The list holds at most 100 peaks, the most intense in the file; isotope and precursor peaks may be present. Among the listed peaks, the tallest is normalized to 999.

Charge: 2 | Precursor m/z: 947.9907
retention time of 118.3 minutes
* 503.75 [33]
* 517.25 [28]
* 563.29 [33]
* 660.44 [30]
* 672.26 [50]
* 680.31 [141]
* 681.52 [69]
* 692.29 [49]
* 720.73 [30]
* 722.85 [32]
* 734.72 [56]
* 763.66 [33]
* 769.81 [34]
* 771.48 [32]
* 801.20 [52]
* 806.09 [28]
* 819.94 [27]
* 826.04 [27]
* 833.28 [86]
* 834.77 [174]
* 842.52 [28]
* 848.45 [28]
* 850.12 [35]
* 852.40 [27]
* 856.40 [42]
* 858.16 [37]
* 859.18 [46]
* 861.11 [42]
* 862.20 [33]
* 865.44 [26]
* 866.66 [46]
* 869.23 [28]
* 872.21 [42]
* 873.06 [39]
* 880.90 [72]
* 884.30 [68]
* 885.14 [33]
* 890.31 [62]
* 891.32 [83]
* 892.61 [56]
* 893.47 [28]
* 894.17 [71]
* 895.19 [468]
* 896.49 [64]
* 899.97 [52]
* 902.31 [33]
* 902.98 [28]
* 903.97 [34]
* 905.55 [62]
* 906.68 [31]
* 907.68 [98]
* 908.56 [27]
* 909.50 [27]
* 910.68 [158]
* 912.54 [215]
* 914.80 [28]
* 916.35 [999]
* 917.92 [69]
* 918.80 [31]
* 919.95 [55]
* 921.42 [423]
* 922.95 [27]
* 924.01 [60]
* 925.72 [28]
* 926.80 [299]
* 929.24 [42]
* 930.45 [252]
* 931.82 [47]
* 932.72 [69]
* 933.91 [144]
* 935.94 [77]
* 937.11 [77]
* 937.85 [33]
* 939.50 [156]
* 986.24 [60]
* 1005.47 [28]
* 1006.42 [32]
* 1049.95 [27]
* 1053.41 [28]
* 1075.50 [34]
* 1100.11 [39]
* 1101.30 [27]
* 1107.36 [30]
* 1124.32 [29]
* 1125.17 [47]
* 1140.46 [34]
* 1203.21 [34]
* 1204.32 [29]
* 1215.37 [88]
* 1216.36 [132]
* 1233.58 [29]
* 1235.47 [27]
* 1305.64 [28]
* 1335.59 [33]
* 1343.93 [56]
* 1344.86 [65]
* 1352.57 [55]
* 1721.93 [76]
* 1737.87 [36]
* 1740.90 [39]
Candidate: (+229.16)-SQVQVSLEDYINDR, probability 60%
Fragment annotation: y4 517.25, y5 680.31, b4 672.26, b5 771.48, b9 1215.37

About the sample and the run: The sample derives from Homo sapiens. enzyme=trypsin. Measured on Orbitrap Fusion (CID). The fragment scans are low resolution (about ±0.5 m/z).